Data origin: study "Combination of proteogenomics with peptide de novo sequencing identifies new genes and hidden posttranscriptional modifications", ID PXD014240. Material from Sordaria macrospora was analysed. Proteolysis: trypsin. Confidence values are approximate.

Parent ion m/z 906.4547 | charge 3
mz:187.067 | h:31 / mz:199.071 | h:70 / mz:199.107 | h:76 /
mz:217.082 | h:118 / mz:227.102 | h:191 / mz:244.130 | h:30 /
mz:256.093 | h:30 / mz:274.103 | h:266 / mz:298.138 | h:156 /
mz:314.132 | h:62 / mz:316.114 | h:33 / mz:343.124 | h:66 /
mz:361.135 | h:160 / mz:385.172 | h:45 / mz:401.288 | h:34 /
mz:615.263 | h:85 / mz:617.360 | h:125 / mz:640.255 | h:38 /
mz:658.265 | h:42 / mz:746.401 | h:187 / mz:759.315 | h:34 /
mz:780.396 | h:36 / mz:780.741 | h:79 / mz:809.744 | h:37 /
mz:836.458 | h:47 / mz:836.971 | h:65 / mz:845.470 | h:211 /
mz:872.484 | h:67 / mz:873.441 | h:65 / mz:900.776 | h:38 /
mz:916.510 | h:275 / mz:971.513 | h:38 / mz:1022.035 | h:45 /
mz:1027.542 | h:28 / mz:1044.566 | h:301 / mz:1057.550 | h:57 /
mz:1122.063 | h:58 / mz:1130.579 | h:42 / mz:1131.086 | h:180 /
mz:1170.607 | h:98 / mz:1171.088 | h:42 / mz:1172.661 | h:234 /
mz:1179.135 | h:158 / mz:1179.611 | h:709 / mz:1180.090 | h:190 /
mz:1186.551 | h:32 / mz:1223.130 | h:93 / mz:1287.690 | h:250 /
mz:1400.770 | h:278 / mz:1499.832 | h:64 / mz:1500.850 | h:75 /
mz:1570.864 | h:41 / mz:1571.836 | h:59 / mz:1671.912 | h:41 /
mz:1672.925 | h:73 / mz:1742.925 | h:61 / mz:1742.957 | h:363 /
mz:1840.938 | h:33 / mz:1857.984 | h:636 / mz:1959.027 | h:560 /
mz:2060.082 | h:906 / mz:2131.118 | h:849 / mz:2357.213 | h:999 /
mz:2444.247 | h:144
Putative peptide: SGESPEATTN[Deamidated]ATAVLDKQAVESELLR (85%)
Molecular formula: C113H189N31O46
Monoisotopic mass: 2716.3403 Da
Precursor mass error: +0.7 ppm
Backbone bonds with an ion: 20 of 25
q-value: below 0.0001
Residues whose order the peaks leave open: S1-E3, S22-E23, L24-R26
What each peak is: 2357.21 is y22; 2060.08 is y19; 2131.12 is y20; 1857.98 is y17; 1959.03 is y18; 1742.96 is y16; 1044.57 is y9; 1400.77 is y12; 916.51 is y8; 274.10 is b3; 1287.69 is y11; 1172.66 is y10; 845.47 is y7; 227.10 is internal PE; 746.40 is y6; 361.14 is b4; 298.14 is internal PEA; 2444.25 is y23; 617.36 is y5; 217.08 is internal ES; 1170.61 is y22-NH3++; 615.26 is internal PEATTN[Deamidated]; 199.11 is internal PE-CO; 1672.93 is y15 M+1; 199.07 is internal ES-H2O; 343.12 is b4-H2O; 1499.83 is y13; 314.13 is internal ESP; 1122.06 is y21-NH3++; 1057.55 is y20-NH3++; 836.46 is y15++; 385.17 is internal SPEA; 1022.04 is y19-NH3++; 1130.58 is y21++; 658.27 is b7; 1570.86 is y14; 1671.91 is y15; 971.51 is y18-NH3++; 640.26 is b7-H2O; 900.78 is precursor-NH3+++; 401.29 is y3; 759.32 is b8; 256.09 is b3-H2O; 244.13 is internal DK; 1027.54 is y9-NH3